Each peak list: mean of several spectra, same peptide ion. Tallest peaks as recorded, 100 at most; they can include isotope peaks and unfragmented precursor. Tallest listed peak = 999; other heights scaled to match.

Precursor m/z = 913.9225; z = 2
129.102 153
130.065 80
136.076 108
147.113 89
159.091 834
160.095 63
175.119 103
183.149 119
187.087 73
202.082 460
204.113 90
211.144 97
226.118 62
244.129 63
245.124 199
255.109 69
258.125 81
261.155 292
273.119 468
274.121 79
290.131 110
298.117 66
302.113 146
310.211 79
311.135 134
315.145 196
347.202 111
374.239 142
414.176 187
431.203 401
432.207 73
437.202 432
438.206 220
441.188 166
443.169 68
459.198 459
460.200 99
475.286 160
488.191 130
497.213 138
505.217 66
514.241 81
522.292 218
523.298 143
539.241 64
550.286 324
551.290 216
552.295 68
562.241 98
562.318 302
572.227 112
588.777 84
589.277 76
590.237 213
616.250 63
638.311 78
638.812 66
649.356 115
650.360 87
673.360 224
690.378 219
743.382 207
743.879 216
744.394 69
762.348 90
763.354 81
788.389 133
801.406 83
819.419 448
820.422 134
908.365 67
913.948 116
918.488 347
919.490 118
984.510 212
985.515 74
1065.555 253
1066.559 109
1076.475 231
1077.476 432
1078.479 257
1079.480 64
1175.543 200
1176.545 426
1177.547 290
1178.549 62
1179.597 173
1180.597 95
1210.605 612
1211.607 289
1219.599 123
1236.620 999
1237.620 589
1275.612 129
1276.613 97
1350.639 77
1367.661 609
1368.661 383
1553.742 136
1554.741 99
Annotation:
mz,ion
147.113,y1 +K
261.155,y2 +N
374.239,y3 +L
475.286,y4 +T
562.318,y5 +S
690.378,y6 +Q
819.419,y7 +E
918.488,y8 +V
1065.555,y9 +F
202.082,b3 +SGG
273.119,b4 +A
459.198,b5 +W
590.237,b6 +M
129.102,y1-H2O
244.129,y2-NH3
801.406,y7-H2O
1219.599,y11-H2O
1350.639,y12-H2O
255.109,b4-H2O
441.188,b5-H2O
572.227,b6-H2O
245.124,a4
431.203,a5
562.241,a6
315.145,internal-GAW
159.091,imm(W)
160.095,imm(W) iso1
274.121,b4 iso1
432.207,a5 iso1
460.200,b5 iso1
820.422,y7 iso1
919.490,y8 iso1
1066.559,y9 iso1
What it could be:
  SGGAWMGN(deam)FVEQSTLNK | 99%
Molecular formula: C79H119N21O27S
Monoisotopic mass: 1825.8305 Da
Organism: Escherichia coli

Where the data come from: Organism(s): Escherichia coli. The fragmentation method was HCD.